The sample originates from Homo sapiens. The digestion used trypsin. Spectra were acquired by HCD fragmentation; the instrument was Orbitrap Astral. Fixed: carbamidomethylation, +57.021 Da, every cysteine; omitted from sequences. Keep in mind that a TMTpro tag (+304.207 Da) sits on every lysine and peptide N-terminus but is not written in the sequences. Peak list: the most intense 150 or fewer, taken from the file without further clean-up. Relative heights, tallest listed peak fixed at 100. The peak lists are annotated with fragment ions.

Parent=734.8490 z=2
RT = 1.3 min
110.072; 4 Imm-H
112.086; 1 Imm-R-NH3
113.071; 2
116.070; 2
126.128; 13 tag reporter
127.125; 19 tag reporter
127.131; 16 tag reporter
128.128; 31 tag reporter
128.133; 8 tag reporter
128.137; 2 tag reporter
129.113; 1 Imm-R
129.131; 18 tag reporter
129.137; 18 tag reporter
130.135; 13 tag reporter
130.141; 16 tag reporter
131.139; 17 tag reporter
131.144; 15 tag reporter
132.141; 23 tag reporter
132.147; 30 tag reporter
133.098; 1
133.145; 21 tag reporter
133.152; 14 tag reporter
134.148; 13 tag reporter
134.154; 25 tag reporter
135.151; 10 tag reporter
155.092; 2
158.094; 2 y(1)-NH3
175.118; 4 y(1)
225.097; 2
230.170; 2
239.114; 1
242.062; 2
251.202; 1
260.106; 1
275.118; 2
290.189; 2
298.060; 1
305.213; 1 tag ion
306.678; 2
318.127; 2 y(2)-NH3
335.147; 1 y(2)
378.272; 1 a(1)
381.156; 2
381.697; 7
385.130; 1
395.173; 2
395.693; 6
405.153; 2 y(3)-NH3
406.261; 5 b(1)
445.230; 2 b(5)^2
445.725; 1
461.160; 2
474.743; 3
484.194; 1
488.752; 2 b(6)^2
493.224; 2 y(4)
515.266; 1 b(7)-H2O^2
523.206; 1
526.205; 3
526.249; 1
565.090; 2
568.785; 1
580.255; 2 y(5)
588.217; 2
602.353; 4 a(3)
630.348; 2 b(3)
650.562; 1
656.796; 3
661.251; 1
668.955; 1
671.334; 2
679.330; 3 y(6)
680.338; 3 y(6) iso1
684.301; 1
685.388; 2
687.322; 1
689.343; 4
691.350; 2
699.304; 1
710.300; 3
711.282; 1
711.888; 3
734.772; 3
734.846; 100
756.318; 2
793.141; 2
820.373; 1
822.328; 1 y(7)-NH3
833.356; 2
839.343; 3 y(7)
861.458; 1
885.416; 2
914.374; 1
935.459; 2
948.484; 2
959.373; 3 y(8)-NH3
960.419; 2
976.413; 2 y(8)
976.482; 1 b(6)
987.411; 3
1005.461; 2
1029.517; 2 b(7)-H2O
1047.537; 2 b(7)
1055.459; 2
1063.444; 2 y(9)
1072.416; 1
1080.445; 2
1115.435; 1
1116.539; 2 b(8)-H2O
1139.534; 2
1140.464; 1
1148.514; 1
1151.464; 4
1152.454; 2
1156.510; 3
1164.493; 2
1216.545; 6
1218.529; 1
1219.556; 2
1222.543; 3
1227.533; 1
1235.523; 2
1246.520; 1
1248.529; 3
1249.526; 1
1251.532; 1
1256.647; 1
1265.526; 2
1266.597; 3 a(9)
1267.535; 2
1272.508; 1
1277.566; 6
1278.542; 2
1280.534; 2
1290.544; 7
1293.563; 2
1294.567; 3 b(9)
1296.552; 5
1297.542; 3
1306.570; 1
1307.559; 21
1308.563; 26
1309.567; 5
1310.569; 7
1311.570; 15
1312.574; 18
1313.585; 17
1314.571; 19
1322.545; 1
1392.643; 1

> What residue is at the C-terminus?
R (arginine).

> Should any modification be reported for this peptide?
Nope.

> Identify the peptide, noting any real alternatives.
TSHCVSASCR
Assignment confidence: near certain, 99%
Lower-ranked matches: none close

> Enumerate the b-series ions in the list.
b1, b3, b5, b6, b7 and b9.

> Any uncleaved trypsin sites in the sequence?
No missed cleavages.